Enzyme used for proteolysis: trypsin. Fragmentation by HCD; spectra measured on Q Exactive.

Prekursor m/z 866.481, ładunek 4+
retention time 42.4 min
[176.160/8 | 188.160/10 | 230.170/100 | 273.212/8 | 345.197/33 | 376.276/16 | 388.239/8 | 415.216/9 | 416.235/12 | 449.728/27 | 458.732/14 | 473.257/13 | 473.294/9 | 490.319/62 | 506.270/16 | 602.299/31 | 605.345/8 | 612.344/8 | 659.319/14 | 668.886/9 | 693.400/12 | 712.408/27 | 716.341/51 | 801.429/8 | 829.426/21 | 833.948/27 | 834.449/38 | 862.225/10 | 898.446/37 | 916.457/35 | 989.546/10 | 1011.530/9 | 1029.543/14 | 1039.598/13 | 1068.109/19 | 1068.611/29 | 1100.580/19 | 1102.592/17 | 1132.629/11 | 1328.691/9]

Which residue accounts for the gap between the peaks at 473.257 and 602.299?
The separation is 129.042, consistent with glutamate (E) at residue mass 129.043.

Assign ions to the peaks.
376.276 [y1 +K[TMT6plex]], 490.319 [y2 +N], 605.345 [y3 +D], 612.344 [y6^2 +TC[Carbamidomethyl]K[TMT6plex]], 668.886 [y7^2 +I], 1039.598 [y12^2], 693.400 [y12^3], 1068.109 [y13^2 +G], 712.408 [y13^3], 1132.629 [y14^2 +E], 345.197 [b1 +[TMT6plex]-D], 416.235 [b2 +A], 473.257 [b3 +G], 602.299 [b4 +E], 659.319 [b5 +G], 716.341 [b6 +G], 829.426 [b7 +L], 916.457 [b8 +S], 1029.543 [b9 +L], 1100.580 [b10 +A], 1328.691 [b12 +VE], 473.294 [y2-17], 898.446 [b8-18], 1011.530 [b9-18], 388.239 [a2], 801.429 [a7], 862.225 [p-17^4], 415.216 [internal-AEIT], 230.170 [tag ion], 1068.611 [y13^2 13C]

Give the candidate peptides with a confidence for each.
[TMT6plex]-DAGEGGLSLAVEGPSK[TMT6plex]AEITC[Carbamidomethyl]K[TMT6plex]DNK[TMT6plex] - very strong, 99%

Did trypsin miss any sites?
Cleavage did not occur after K16 and K22; the total is 2.